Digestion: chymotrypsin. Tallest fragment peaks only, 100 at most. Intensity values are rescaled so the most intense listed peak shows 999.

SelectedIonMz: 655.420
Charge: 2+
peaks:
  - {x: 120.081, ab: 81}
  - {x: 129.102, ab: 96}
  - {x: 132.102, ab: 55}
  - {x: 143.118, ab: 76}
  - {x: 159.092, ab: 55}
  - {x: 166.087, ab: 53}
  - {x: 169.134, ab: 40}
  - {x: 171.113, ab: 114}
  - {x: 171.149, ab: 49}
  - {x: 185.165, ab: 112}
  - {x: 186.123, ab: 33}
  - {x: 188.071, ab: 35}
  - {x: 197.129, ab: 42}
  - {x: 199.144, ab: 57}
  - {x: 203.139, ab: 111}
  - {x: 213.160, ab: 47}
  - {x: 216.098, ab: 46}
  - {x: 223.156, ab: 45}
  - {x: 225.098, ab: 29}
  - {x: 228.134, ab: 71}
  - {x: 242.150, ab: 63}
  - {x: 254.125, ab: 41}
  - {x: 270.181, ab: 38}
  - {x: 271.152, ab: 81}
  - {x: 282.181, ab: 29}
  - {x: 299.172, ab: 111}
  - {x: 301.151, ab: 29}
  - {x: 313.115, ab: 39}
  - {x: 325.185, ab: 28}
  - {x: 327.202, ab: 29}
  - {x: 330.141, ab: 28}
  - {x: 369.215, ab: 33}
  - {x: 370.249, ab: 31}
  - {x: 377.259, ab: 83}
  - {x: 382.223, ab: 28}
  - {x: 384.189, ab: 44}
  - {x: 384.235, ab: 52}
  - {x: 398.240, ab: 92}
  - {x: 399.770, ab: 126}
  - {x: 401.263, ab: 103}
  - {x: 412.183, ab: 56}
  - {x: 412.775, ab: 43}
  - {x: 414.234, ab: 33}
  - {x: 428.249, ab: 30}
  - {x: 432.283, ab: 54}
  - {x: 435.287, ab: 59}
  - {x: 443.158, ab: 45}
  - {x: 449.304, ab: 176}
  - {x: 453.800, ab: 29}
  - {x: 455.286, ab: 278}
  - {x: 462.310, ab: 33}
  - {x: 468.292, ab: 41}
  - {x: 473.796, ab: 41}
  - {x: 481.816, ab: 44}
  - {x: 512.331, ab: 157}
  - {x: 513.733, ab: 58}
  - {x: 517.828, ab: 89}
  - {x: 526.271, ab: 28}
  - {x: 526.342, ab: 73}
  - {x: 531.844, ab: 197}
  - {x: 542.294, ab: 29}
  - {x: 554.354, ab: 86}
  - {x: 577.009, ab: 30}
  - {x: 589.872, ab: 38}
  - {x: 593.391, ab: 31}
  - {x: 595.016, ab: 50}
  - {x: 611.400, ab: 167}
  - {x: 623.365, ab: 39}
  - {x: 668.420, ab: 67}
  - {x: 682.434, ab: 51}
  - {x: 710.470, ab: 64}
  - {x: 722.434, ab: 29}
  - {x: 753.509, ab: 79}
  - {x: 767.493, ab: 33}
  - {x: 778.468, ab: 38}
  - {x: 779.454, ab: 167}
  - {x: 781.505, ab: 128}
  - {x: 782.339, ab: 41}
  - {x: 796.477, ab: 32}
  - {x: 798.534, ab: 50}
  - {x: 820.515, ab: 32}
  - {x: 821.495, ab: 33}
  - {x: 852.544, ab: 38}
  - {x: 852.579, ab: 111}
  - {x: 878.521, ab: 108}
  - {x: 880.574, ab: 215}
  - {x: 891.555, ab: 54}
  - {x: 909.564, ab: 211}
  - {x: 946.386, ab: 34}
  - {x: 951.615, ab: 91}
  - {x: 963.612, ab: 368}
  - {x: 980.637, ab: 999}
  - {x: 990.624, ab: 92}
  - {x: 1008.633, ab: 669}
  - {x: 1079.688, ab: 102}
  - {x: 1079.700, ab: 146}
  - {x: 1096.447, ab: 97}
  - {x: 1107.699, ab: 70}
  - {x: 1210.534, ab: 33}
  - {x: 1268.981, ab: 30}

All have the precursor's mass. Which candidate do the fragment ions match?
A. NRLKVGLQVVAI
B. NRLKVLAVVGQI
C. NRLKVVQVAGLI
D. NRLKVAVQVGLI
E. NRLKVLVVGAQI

Option A. Match counts for b and y ions: 14 for A, 6 for B, 8 for C, 11 for D and 6 for E.

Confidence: 0.99
Peak identities:
mz,ion
132.102,y1
203.139,y2
254.125,b2-NH3
270.181,int(VGL)
271.152,b2
299.172,int(GLQ)
327.202,int(QVV)
384.235,b3
398.240,int(VGLQ)
455.286,b8(2+)
512.331,b4
554.354,b10(2+)
589.872,b11(2+)
593.391,b5-H2O
611.400,b5
668.420,b6
753.509,a7
781.505,b7
891.555,b8-H2O
909.564,b8
980.637,a9
990.624,b9-H2O
1008.633,b9
1079.700,a10
1107.699,b10